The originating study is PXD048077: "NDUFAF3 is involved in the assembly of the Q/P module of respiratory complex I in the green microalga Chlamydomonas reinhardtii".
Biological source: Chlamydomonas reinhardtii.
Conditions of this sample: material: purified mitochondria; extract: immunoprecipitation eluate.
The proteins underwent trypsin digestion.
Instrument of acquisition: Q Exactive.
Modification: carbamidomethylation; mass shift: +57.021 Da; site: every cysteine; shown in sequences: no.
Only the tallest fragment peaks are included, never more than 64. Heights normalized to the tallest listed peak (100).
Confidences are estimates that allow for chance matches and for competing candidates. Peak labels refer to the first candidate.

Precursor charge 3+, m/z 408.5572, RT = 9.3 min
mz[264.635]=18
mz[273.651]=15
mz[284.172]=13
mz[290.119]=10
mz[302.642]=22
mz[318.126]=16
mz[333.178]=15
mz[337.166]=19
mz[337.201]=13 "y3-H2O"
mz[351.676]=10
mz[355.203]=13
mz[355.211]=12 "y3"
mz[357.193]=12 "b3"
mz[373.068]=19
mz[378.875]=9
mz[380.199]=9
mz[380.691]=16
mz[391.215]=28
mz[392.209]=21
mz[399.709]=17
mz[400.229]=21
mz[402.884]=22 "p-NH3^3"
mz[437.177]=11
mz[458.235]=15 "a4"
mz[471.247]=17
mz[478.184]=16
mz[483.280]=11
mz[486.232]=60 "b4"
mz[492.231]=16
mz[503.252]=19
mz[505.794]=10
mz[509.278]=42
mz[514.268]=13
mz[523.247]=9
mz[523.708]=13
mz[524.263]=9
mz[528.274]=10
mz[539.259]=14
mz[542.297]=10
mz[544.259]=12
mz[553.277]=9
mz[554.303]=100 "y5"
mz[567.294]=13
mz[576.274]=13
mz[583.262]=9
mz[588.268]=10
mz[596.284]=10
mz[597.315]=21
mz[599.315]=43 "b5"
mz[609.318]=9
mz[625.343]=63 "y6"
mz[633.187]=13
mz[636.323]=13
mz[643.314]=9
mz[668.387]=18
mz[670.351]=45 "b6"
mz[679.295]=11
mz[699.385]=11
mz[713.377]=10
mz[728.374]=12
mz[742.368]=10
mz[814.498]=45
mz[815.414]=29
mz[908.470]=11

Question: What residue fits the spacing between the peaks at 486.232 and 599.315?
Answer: Subtraction gives 113.083, which matches the residue mass of leucine or isoleucine (L/I) (113.084).

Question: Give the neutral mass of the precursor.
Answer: 1222.650 Da, calculated as (m/z − 1.00728) × 3.

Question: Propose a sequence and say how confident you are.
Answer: RAEELAAQHAK
Estimated probability: 98%

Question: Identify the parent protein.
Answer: Uncharacterized protein (CHLRE_12g511700v5, A8IKV5), residues 364 to 374.

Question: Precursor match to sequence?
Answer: Theoretical m/z = 408.5546, thus error = +6.5 ppm.